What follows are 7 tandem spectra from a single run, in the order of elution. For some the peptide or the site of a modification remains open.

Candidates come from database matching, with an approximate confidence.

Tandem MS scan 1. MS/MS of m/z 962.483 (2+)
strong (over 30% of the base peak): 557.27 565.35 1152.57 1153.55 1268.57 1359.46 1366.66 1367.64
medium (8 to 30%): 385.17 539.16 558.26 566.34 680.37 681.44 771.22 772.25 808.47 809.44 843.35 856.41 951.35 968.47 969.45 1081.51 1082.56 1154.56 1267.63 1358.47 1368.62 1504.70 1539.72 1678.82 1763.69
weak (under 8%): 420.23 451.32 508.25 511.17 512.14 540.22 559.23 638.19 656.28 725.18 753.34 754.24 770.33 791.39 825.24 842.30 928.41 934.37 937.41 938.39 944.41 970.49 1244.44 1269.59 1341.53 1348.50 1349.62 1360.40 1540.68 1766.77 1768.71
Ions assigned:
771.22  y(7)+
1366.66  y(12)+
420.23  b(1)+
1152.57  b(7)+
753.34  y(7)-H2O+
539.16  b(2)-H2O+ or y(5)-H2O+
557.27  y(5)+ or b(2)+
Proposed peptide: [TMTpro]-DHGYVFEVDPVDAR via the M+1 peak
ID confidence: 0.35
Next best: something unlisted, probability 0.65
Precursor neutral mass: 1922.951 Da (M+1 peak)

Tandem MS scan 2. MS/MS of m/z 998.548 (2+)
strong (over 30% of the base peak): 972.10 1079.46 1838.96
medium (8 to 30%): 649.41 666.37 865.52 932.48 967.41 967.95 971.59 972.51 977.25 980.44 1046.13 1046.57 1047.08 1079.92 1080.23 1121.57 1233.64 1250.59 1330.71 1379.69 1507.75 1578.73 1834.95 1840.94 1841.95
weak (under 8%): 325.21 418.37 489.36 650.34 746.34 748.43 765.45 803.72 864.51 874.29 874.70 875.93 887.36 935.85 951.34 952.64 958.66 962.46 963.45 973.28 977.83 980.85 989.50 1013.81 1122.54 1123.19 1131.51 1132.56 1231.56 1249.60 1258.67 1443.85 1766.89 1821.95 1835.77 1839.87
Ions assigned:
666.37  y(6)+
765.45  y(7)+
864.51  y(8)+
1121.57  y(11)+
1250.59  y(12)+
1379.69  y(13)+
1507.75  y(14)+
1578.73  y(15)+
418.37  b(1)+
489.36  b(2)+
746.34  b(4)+
932.48  b(6)+
1132.56  b(8)+
1231.56  b(9)+
1330.71  b(10)+
1443.85  b(11)+
1821.95  b(15)+
649.41  y(6)-NH3+
748.43  y(7)-NH3+
1046.57  y(10)-H2O+
1233.64  y(12)-NH3+
989.50  p-H2O++
650.34  y(6)-NH3+ 13C
1122.54  y(11)+ 13C
Proposed peptide: [TMTpro]-LAQEQ[Deamidated]GAEVVLTGYGR
ID confidence: 0.85
Next best: something unlisted, probability 0.15
Backbone bonds with an ion: 11 of 15; From protein: Enoyl-[acyl-carrier-protein] reductase [NADH] (KY5_6749, A0A291QJR2); Precursor neutral mass: 1995.081 Da

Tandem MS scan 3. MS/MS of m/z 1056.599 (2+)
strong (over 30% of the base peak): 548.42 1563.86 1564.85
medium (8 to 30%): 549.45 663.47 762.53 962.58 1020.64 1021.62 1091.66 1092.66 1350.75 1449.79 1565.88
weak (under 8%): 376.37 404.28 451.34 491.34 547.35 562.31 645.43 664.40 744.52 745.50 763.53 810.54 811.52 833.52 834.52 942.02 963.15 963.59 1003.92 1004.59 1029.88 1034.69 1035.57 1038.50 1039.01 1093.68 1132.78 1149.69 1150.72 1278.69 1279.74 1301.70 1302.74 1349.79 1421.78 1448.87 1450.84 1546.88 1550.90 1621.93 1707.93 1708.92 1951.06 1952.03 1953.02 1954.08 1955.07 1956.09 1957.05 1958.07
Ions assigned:
451.34  y(1)+
548.42  y(2)+
810.54  y(4)+
1020.64  y(6)+
1149.69  y(7)+
1278.69  y(8)+
1349.79  y(9)+
404.28  b(1)+
491.34  b(2)+
562.31  b(3)+
762.53  b(5)+
833.52  b(6)+
962.58  b(7)+
1091.66  b(8)+
1301.70  b(10)+
1563.86  b(12)+
1132.78  y(7)-NH3+
744.52  b(5)-H2O+
1546.88  b(12)-NH3+
376.37  a(1)+
663.47  y(3)+ or b(4)+
549.45  y(2)+ 13C
811.52  y(4)+ 13C
Proposed peptide: [TMTpro]-VSATVAEEPLFDPK[TMTpro] via the M+1 peak
ID confidence: 0.99
Next best: none close
Backbone bonds with an ion: 10 of 13; From protein: Dimethylglycine oxidase (KY5_1140, A0A291Q3R3); Precursor neutral mass: 2111.183 Da (M+1 peak)

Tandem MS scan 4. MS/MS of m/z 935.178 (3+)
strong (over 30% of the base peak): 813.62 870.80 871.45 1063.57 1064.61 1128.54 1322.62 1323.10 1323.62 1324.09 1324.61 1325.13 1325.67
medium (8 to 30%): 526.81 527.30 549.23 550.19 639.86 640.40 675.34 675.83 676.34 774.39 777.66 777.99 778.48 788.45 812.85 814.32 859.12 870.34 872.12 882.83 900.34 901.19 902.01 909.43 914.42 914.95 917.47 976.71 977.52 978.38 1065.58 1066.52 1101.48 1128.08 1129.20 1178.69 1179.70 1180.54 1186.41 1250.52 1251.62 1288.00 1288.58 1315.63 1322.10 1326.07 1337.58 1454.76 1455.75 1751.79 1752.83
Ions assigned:
976.71  y(8)+
1063.57  y(9)+
1178.69  y(10)+
1128.08  y(18)++
549.23  b(2)+
526.81  b(4)++
639.86  b(6)++
675.34  b(7)++
777.66  b(9)++
812.85  b(10)++
870.80  b(11)++
914.42  b(12)++
550.19  b(2)+ 13C
Proposed peptide: [TMTpro]-EDAK[TMTpro]PEAGFADSPYITITLR via the M+1 peak
ID confidence: 0.90
Next best: none close
Backbone bonds with an ion: 8 of 19; From protein: Fumarate reductase iron-sulfur subunit (KY5_4958c, A0A291QEN2); Precursor neutral mass: 2802.512 Da (M+1 peak)

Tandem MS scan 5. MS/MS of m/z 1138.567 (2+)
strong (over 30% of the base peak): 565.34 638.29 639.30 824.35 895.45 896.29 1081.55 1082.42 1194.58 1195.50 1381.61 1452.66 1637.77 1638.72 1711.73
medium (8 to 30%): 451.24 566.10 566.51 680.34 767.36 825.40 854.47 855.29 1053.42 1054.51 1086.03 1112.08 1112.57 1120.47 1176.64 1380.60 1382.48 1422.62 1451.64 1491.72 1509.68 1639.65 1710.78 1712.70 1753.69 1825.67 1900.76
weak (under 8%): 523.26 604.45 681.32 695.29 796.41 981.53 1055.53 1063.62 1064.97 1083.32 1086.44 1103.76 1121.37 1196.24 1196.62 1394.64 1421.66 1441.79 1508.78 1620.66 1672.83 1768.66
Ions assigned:
451.24  y(1)+
565.34  y(3)+
680.34  y(4)+
767.36  y(5)+
854.47  y(6)+
1194.58  y(9)+
1380.60  y(10)+
1451.64  y(11)+
1637.77  y(13)+
523.26  b(2)+
638.29  b(3)+
695.29  b(4)+
824.35  b(5)+
895.45  b(6)+
1081.55  b(7)+
1421.66  b(10)+
1508.78  b(11)+
1710.78  b(13)+
1176.64  y(9)-H2O+
1620.66  y(13)-NH3+
1063.62  b(7)-H2O+
1120.47  b(8)-H2O+
796.41  a(5)+
1053.42  a(7)+
681.32  y(4)+ 13C
825.40  b(5)+ 13C
855.29  y(6)+ 13C
896.29  b(6)+ 13C
1121.37  b(8)-H2O+ 13C
Proposed peptide: [TMTpro]-AFDGEAWGPWSSDGGK[TMTpro] via the M+1 peak
ID confidence: 0.99
Next best: none close
Backbone bonds with an ion: 11 of 15; From protein: Putative large secreted protein (KY5_3871c, A0A291QB01); Precursor neutral mass: 2275.119 Da (M+1 peak)

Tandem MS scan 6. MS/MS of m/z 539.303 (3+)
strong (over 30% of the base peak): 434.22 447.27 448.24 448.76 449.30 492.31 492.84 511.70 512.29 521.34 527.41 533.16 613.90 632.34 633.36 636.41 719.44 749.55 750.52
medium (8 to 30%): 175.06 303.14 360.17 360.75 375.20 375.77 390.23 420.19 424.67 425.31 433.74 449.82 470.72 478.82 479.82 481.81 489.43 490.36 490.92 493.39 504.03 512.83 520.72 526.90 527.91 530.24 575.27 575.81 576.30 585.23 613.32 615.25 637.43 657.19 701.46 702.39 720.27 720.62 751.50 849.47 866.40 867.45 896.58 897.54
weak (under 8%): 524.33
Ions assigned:
175.06  y(1)+
303.14  y(2)+
390.23  y(3)+
447.27  y(4)+
575.27  y(5)+
632.34  y(6)+
719.44  y(7)+
360.17  y(7)++
866.40  y(8)+
433.74  y(8)++
490.36  y(9)++
489.43  b(2)+
636.41  b(3)+
749.55  b(4)+
896.58  b(5)+
492.31  b(6)++
613.32  b(9)++
702.39  y(7)-NH3+
575.81  b(8)-H2O++
533.16  p-H2O+++
637.43  b(3)+ 13C
720.27  y(7)+ 13C
Proposed peptide: [TMTpro]-LAFLFSGQGSQR via the M+1 peak
ID confidence: 0.99
Next best: none close
Backbone bonds with an ion: 10 of 11; From protein: Malonyl CoA-acyl carrier protein transacylase (KY5_7338, A0A291QLG2); Precursor neutral mass: 1614.887 Da (M+1 peak)

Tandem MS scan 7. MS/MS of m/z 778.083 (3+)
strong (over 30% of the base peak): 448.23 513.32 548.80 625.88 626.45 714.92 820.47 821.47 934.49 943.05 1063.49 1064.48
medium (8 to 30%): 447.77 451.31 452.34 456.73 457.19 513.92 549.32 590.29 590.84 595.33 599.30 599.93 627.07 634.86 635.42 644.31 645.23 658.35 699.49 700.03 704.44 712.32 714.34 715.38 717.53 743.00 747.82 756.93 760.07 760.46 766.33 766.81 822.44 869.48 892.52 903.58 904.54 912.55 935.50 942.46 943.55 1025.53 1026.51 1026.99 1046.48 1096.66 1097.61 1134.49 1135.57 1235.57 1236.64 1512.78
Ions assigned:
448.23  y(4)+
595.33  y(5)+
820.47  y(7)+
935.50  y(8)+
1135.57  y(10)+
760.46  y(14)++
712.32  b(3)+
912.55  b(5)+
1025.53  b(6)+
513.32  b(6)++
1096.66  b(7)+
548.80  b(7)++
634.86  b(9)++
699.49  b(10)++
1512.78  b(11)+
756.93  b(11)++
869.48  b(13)++
943.05  b(14)++
1046.48  y(9)-H2O+
625.88  b(9)-H2O++
821.47  y(7)+ 13C
1026.51  b(6)+ 13C
Proposed peptide: [TMTpro]-YLMTVIATAEN[Deamidated]PQFSVSR
ID confidence: 0.50
Next best: [TMTpro]-YLMTVIATAENPQFSVSR via the M+1 peak, probability 0.35
The extra dalton could be deamidation or an isotope peak.
From protein: Probable nicotinate-nucleotide adenylyltransferase (nadD, A0A291Q7P5); Precursor neutral mass: 2331.227 Da

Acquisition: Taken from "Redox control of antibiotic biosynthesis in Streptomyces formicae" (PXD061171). The analysed material came from Streptomyces formicae. Conditions of this sample: material: whole-cell biomass; medium: SFM agar; time: 5 days growth. Proteolytic enzyme: trypsin. Run on Orbitrap Eclipse, fragmented with CID. Fragment masses are of low resolution, good to about 0.5 m/z.